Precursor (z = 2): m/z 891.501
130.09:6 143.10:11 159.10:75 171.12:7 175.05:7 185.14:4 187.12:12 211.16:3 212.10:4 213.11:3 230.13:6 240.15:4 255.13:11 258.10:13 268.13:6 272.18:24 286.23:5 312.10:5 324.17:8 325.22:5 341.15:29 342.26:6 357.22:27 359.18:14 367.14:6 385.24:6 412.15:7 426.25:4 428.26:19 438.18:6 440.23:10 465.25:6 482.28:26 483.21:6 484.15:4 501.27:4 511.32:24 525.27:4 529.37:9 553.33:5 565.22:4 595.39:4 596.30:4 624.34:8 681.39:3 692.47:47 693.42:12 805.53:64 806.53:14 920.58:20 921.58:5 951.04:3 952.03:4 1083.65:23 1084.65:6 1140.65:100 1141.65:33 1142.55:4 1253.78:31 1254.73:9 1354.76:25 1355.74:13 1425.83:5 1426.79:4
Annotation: 175.05 is y(1), 272.18 is y(2), 385.24 is y(3), 482.28 is y(4), 595.39 is y(5), 692.47 is y(6), 805.53 is y(7), 920.58 is y(8), 1083.65 is y(9), 1140.65 is y(10), 1253.78 is y(11), 1354.76 is y(12), 1425.83 is y(13), 171.12 is b(2), 357.22 is b(3), 428.26 is b(4), 529.37 is b(5), 255.13 is y(2)-NH3, 465.25 is y(4)-NH3, 511.32 is b(5)-H2O, 624.34 is b(6)-H2O, 681.39 is b(7)-H2O, 143.10 is a(2), 501.27 is a(5), 159.10 is imm. W, 483.21 is y(4) M+1, 693.42 is y(6) M+1, 806.53 is y(7) M+1, 921.58 is y(8) M+1, 1084.65 is y(9) M+1, 1141.65 is y(10) M+1, 1254.73 is y(11) M+1, 1355.74 is y(12) M+1, 1426.79 is y(13) M+1
What it could be:
1. AVWATIGYDLPLPLPR (99%)
Calculated mass: 1780.9876 Da
Explained intensity: 77%
Cleavages seen: 14 of 15
Taxon: Mycolicibacterium smegmatis

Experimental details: The sample was taken from Mycolicibacterium smegmatis. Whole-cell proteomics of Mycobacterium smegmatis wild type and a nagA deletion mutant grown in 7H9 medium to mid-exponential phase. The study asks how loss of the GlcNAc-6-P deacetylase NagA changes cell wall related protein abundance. Experimental condition: material: whole cells; medium: Middlebrook 7H9; time: mid-exponential phase (OD600 0.8); genotype: nagA deletion mutant. Enzyme used for proteolysis: trypsin. Spectra from Orbitrap Fusion. Low-resolution MS/MS; allow 0.5 m/z on fragment masses.